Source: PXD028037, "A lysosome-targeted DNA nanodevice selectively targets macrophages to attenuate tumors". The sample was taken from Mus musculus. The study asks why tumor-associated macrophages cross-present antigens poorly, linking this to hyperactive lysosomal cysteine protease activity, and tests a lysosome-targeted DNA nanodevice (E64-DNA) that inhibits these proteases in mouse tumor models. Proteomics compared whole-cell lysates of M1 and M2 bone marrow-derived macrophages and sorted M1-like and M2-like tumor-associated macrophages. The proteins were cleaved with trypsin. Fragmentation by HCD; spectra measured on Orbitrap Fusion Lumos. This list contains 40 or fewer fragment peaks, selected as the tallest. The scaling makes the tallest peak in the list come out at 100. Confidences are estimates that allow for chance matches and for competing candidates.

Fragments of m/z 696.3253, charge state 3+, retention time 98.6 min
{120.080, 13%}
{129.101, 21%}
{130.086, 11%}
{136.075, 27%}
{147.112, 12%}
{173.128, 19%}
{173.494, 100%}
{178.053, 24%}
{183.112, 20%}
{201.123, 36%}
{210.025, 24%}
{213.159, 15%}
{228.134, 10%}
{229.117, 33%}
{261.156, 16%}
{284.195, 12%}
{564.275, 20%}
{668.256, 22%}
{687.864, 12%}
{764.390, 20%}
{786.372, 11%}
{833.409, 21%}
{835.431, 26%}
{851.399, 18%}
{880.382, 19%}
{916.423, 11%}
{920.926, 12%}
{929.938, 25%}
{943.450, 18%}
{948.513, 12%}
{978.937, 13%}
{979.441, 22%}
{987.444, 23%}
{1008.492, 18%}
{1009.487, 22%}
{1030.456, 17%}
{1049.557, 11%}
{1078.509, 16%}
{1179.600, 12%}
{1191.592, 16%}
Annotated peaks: 129.101 y1-18, 130.086 y1-17, 147.112 y1, 201.123 a2, 229.117 b2, 261.156 y2, 786.372 y13(2+), 920.926 y16-18(2+), 929.938 y16(2+), 978.937 y17-17(2+), 979.441 y8, 987.444 y17(2+), 1078.509 y9, 1191.592 y10
Best hit: LDSAEDQHLVEMEDTLNK
ID confidence: 90%
Alternative assignments: none found
Mods: none
Error: +0.8 ppm
Bonds covered: 8 of 17
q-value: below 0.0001
From protein: CAP-Gly domain-containing linker protein 1 (Clip1, Q922J3)
Species: Mus musculus
Residues the ladder does not order: S3-E5, D6-H8, E11-L16